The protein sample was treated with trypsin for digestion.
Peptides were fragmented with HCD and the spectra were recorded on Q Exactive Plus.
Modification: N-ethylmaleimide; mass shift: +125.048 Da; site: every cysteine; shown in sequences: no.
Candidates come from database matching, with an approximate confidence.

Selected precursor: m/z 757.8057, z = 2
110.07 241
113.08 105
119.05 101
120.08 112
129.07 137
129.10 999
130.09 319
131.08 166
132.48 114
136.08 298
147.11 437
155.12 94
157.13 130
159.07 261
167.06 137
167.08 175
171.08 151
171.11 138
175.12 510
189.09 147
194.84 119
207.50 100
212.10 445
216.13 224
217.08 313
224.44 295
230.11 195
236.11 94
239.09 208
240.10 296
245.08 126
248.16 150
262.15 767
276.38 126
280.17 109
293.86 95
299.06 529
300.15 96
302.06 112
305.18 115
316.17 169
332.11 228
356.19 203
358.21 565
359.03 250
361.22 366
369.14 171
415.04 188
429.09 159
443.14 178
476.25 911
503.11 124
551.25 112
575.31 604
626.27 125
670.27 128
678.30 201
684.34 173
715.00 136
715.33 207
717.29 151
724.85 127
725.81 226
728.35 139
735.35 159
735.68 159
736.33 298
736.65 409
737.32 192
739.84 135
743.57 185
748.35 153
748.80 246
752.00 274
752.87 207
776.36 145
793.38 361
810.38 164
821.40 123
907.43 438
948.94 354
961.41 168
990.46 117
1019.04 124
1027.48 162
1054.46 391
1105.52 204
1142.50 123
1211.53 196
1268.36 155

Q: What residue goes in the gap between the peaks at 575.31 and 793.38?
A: It works out to 218.07, which fits tryptophan (W) with dioxidation (residue mass 218.07).

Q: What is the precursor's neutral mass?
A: M = (m/z − 1.00728) × 2 = 1513.597 Da.

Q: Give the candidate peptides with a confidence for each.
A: TDDEM(ox)NW(diox)VDVSR
P(correct): 90%
Next best: n/a

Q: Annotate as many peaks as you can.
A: y1 175.12, y2 262.15, y3 361.22, y4 476.25, y5 575.31, y6 793.38, y7 907.43, y8 1054.46, b2 217.08, b3 332.11, y6-NH3 776.36, y8-CH4SO 990.46, b4-H2O 443.14, a2 189.09, precursor-CH4SO²⁺ 725.81, precursor-H2O²⁺ 748.80